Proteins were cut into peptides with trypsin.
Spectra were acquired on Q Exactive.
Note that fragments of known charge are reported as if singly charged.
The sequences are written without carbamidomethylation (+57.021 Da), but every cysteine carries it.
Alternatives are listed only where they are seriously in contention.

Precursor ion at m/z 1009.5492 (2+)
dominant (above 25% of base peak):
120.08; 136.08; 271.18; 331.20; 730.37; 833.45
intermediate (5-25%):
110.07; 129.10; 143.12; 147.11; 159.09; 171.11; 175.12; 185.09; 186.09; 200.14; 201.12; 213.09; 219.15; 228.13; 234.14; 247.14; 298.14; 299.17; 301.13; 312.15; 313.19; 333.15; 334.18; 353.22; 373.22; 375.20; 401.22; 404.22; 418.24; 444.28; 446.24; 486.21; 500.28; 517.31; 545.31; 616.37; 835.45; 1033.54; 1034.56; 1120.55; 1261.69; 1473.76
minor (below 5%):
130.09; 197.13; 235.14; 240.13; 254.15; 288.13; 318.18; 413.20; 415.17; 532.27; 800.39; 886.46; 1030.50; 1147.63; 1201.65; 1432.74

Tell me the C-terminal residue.
Lysine (K)

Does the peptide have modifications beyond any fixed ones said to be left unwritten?
No reportable modification.

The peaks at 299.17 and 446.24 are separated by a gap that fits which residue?
The gap amounts to 147.07; the matching residue is phenylalanine (F) at residue mass 147.07.

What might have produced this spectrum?
#1 AGGIFVSNATELEITAIPSK | 90%

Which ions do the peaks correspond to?
147.11 y1, 234.14 y2, 331.20 y3, 444.28 y4, 616.37 y6, 1201.65 y11, 1473.76 y14, 186.09 b3, 299.17 b4, 446.24 b5, 545.31 b6, 129.10 y1-H2O, 130.09 y1-NH3, 313.19 y3-H2O, 800.39 b9-NH3, 1030.50 b11-NH3, 271.18 a4, 418.24 a5, 517.31 a6, 228.13 internal-GGI, 318.18 internal-GIF, 334.18 internal-FVS, 375.20 internal-GGIF, 120.08 imm. F

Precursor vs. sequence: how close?
The m/z calculates to 1009.5439, so the error is +5.3 ppm.